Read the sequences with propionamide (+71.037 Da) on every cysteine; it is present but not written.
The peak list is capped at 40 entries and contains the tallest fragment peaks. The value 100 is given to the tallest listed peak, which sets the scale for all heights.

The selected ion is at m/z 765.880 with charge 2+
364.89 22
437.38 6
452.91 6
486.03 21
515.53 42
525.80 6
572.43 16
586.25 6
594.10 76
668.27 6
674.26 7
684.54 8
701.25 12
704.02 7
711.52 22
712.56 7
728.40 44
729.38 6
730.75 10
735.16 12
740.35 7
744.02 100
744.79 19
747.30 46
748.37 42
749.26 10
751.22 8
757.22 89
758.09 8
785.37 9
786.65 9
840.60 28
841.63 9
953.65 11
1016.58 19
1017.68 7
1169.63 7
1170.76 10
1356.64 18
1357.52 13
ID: TNESEIEGRPTAAR
Confidence: fairly high
Modifications: none; Theoretical neutral mass: 1529.7434 Da; Bond coverage: 6 of 13; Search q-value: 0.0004; Protein match: Protein translocase subunit SecA (secA, A0A4P9CCC2); Location: 812-825; Protein's organism: Eubacterium maltosivorans; Observed mass: 1529.745 Da
Fragment annotation: y7++ = 364.89, y9++ = 486.03, y5 = 515.53, y11++ = 594.10, b6 = 674.26, y7-NH3 = 711.52, y7-NH3 isotope = 712.56, y7 = 728.40, y7 isotope = 729.38, parent-H2O++ = 757.22, b7-H2O = 785.37, y8-NH3 = 840.60, y8-NH3 isotope = 841.63, y9-NH3 = 953.65, b9 = 1016.58, b9 isotope = 1017.68, y11-NH3 = 1169.63, b13 = 1356.64, b13 isotope = 1357.52

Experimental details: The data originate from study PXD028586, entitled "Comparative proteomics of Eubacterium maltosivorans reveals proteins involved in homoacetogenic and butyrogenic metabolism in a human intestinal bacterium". The specimen is from Eubacterium maltosivorans. Cells harvested at late exponential phase; in-stage-tip preparation with DTT reduction, acrylamide alkylation, on-tip trypsin digestion on C18 membranes; nanoLC-MS/MS on an LTQ-Orbitrap XL. The sample: material: cells; time: late exponential phase. Protease: trypsin. The fragmentation method was CID. MS2 resolution: low (0.5 m/z tolerance).